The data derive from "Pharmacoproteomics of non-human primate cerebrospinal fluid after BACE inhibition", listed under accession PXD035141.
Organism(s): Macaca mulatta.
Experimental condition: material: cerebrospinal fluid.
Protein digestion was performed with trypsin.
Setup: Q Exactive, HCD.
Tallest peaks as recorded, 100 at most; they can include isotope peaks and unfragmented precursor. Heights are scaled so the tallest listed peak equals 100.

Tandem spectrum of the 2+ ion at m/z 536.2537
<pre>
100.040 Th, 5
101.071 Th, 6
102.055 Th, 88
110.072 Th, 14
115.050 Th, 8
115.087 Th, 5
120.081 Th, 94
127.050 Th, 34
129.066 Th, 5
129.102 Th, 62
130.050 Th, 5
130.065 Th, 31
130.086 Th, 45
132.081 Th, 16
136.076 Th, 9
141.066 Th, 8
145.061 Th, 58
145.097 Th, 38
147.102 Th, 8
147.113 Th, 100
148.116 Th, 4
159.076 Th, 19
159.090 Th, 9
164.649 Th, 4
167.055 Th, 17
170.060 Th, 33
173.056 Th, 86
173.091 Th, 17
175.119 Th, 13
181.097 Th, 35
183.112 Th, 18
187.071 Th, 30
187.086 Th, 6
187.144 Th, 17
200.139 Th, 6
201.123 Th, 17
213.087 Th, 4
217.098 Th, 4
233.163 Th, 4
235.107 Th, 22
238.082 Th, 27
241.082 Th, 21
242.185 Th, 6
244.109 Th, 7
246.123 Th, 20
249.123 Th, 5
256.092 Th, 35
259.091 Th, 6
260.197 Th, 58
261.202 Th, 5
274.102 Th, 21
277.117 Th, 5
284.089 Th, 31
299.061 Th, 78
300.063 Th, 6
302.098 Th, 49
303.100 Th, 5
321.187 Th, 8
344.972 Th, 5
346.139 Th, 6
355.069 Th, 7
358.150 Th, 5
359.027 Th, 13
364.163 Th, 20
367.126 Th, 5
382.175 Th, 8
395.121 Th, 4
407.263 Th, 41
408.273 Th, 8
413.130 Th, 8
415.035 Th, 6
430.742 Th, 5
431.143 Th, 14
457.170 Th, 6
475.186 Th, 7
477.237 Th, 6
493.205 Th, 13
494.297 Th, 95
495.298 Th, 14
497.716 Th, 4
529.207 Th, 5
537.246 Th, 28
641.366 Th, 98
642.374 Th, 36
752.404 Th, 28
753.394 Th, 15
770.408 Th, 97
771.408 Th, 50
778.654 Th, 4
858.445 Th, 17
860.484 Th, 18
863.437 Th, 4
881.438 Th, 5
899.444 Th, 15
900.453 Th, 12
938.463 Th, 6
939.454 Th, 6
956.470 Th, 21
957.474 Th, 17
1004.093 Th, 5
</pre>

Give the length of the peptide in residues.
A total of 9 residues.

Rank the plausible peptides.
1. N[Deamidated]GEEFSFLK: almost certain

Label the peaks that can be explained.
{"147.113": "y(1)", "641.366": "y(5)", "770.408": "y(6)", "494.297": "y(4)", "120.081": "imm. F", "102.055": "imm. E", "173.056": "b(2)", "129.102": "y(1)-H2O", "260.197": "y(2)", "145.061": "a(2)", "771.408": "y(6) M+1", "302.098": "b(3)", "130.086": "y(1)-NH3", "407.263": "y(3)", "642.374": "y(5) M+1", "284.089": "b(3)-H2O", "187.071": "int(GE)", "752.404": "y(6)-H2O", "235.107": "int(FS)", "274.102": "a(3)", "241.082": "int(EE-H2O)", "956.470": "y(8)", "364.163": "int(FSF-H2O)", "159.076": "int(GE-CO)", "957.474": "y(8) M+1", "899.444": "y(7)", "495.298": "y(4) M+1", "431.143": "b(4)", "900.453": "y(7) M+1", "413.130": "b(4)-H2O", "382.175": "int(FSF)", "321.187": "y(5)++", "242.185": "y(2)-H2O", "938.463": "y(8)-H2O", "259.091": "int(EE)", "939.454": "y(8)-NH3", "303.100": "b(3) M+1", "249.123": "int(EF-CO)", "261.202": "y(2) M+1", "277.117": "int(EF)", "881.438": "y(7)-H2O", "148.116": "y(1) M+1", "217.098": "int(FS-H2O)"}

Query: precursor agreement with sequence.
That is an error of +0.8 ppm, since the calculated m/z is 536.2533.